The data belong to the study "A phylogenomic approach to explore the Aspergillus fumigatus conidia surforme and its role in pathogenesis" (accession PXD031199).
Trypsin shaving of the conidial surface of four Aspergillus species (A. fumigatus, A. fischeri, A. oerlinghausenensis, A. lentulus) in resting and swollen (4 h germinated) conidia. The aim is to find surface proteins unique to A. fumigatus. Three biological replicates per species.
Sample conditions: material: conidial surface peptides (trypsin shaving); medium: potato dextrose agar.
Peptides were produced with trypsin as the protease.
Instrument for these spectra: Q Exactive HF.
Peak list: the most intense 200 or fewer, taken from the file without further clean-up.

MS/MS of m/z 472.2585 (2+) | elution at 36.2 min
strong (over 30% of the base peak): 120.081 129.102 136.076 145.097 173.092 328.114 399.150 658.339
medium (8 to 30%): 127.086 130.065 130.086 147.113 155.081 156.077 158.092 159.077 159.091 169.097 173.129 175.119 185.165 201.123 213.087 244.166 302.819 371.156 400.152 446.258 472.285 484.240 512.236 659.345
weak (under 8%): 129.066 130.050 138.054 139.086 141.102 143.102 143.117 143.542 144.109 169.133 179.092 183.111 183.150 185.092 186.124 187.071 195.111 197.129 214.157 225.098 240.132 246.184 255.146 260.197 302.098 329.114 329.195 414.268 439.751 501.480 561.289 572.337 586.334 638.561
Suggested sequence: TAIPDDAIK
Confidence in the match: firm, 99%
Modifications: none | Calculated mass: 942.5022 Da | Precursor mass error: +0.2 ppm | Explained intensity: 52% | Cleavages seen: 6 of 8 | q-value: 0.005 | Order not shown by the fragments: T1-A2, D6-A7
Explained peaks: [(129.102, "y1-18"), (399.150, "PDDA internal"), (145.097, "a2"), (173.092, "b2"), (658.339, "y6"), (328.114, "PDD internal"), (147.113, "y1"), (512.236, "PDDAI internal"), (130.086, "y1-17"), (446.258, "y4"), (659.345, "y6+i"), (400.152, "PDDA internal+i"), (155.081, "b2-18"), (561.289, "y5"), (329.114, "PDD internal+i"), (260.197, "y2"), (302.098, "DDA internal")]